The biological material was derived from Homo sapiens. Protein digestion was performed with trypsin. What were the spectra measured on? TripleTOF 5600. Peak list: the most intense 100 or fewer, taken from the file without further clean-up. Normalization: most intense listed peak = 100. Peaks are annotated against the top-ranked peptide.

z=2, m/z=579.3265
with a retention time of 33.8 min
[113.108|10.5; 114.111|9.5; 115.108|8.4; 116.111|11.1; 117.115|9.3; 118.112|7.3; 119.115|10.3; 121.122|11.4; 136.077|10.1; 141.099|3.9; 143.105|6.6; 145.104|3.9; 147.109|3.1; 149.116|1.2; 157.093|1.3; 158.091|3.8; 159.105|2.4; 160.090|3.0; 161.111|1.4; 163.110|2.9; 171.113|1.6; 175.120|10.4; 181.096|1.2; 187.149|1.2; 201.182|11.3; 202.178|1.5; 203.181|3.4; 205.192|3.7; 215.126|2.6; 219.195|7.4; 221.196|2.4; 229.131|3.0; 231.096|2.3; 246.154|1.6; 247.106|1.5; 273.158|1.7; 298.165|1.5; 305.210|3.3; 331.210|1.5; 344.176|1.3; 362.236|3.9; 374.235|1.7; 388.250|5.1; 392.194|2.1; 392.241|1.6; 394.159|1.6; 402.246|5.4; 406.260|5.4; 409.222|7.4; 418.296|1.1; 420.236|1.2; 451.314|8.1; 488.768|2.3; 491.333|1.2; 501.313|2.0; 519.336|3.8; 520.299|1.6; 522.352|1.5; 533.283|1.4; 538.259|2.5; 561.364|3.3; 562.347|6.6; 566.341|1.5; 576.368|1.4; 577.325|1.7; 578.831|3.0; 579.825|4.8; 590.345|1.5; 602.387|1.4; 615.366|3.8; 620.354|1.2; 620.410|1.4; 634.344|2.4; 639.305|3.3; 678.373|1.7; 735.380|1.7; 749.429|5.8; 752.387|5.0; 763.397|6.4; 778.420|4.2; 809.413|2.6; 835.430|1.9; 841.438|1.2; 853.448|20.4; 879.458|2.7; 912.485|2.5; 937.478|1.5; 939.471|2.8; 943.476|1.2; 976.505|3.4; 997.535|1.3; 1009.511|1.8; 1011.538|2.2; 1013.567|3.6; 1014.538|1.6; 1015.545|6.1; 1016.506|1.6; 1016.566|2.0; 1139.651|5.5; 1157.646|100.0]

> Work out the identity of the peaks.
175.120 -> y1 | 246.154 -> y2 | 409.222 -> y3 | 538.259 -> y4 | 639.305 -> y5 | 752.387 -> y6 | 406.260 -> b1 | 519.336 -> b2 | 749.429 -> b4 | 912.485 -> b5 | 158.091 -> y1-NH3 | 229.131 -> y2-NH3 | 392.194 -> y3-NH3 | 602.387 -> b3-H2O | 136.077 -> immonium Y | 305.210 -> cleaved tag | 113.108 -> reporter ion | 114.111 -> reporter ion | 115.108 -> reporter ion | 116.111 -> reporter ion | 117.115 -> reporter ion | 118.112 -> reporter ion | 119.115 -> reporter ion | 121.122 -> reporter ion

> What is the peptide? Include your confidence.
[iTRAQ8plex]-TITEYAR, confident

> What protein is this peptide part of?
Glycogen phosphorylase, brain form (PYGB, P11216), residues 817 to 823.

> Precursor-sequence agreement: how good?
The expected m/z is 579.3270, making the error -0.9 ppm.

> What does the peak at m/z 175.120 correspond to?
That peak, m/z 175.120, is y1: the last residue (R), charge 1+.

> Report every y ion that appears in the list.
y1, y2, y3, y4, y5 and y6.